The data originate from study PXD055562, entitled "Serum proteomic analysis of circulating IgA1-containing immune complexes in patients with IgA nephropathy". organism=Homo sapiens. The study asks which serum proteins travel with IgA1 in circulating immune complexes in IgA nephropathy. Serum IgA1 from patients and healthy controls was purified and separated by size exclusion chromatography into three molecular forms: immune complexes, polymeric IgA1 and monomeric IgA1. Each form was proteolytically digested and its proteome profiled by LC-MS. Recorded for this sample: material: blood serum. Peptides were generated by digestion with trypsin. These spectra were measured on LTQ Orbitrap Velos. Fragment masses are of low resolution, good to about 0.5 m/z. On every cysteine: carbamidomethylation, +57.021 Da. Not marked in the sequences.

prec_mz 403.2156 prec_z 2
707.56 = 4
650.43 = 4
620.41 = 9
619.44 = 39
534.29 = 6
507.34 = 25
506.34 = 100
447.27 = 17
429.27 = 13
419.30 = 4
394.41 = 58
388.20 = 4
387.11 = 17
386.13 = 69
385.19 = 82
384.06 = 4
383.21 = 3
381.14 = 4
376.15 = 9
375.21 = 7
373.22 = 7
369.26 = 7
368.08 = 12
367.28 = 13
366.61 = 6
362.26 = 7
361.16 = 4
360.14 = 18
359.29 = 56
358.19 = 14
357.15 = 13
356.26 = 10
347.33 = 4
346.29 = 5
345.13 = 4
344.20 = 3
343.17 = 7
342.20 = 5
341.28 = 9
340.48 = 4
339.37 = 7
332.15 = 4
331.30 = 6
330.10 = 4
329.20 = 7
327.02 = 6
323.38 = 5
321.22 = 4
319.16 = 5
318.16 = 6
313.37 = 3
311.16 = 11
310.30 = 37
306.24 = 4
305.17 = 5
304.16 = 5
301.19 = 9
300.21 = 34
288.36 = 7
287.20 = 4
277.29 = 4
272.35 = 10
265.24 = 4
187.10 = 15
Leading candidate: AIDSFPR - toss-up; ADISFPR - long shot
Two adjacent residues could be the other way round.
Neutral mass: 804.417 Da
Explained peaks, taking the likeliest candidate:
- 506.34: y(4)
- 394.41: parent-H2O^2
- 300.21: b(3)
- 507.34: y(4) iso1
- 272.35: y(2) or a(3)
- 534.29: b(5)
- 419.30: y(3)